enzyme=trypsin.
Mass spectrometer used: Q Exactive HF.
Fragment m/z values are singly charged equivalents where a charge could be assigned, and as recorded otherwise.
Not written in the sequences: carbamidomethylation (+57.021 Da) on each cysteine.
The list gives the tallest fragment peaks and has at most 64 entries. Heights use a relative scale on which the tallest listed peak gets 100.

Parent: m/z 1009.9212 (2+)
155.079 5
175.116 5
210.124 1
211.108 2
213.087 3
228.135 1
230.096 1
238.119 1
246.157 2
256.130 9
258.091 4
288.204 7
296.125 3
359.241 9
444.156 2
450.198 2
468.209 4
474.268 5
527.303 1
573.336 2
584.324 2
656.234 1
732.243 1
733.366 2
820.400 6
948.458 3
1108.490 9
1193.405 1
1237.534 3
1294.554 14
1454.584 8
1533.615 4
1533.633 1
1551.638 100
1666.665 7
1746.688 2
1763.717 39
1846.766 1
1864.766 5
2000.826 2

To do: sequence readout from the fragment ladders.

The precursor ion (m/z 1009.9212, charge 2+) has a neutral mass of 2017.828 Da.

Start at 19.018 (water plus a proton) and follow the y series from the C-terminus:
y1 175.116: +156.098 = R
y2 246.157: +71.041 = A
y3 359.241: +113.084 = L/I
y4 474.268: +115.027 = D
y5 573.336: +99.068 = V
y6 733.366: +160.030 = C(+57.02)
y7 820.400: +87.034 = S
y8 948.458: +128.058 = Q
y9 1108.490: +160.032 = C(+57.02)
y10 1237.534: +129.044 = E
y11 1294.554: +57.020 = G
y12 1454.584: +160.030 = C(+57.02)
y13 1551.638: +97.054 = P
y14 1666.665: +115.027 = D
y15 1763.717: +97.052 = P
y16 1864.766: +101.049 = T
Step from the last y ion to MH+: 154.07 = a gap (could be G + P, in either order)

Series: b; read from: N-terminus; start: a proton (1.007):
b 256.130: +255.123 = a gap of unknown composition
b 468.209: +212.079 = a gap (could be D + P, in either order)

Reading, N- to C-terminus: {154.07}TPDPCGECQSCVDLAR (unresolved stretches are given as masses). L = Leu or Ile.

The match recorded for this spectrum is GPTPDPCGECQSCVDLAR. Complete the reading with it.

The gap of 154.07 is GP, calculated 154.074.
Whole peptide: calculated 2017.829 Da, measured 2017.828.

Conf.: almost certain, 99%
Peak assignments:
mz,ion
175.12,y1
213.09,internal-PD
228.14,a3
230.10,internal-PC-CO
238.12,b3-H2O
246.16,y2
256.13,b3
258.09,internal-PC
359.24,y3
444.16,internal-PCGE
450.20,b5-H2O
468.21,b5
474.27,y4
573.34,y5
656.23,internal-PDPCGE
732.24,internal-PCGECQ
733.37,y6
820.40,y7
948.46,y8
1108.49,y9
1237.53,y10
1294.55,y11
1454.58,y12
1533.63,y13-H2O
1551.64,y13
1666.67,y14
1746.69,y15-NH3
1763.72,y15
1846.77,y16-H2O
1864.77,y16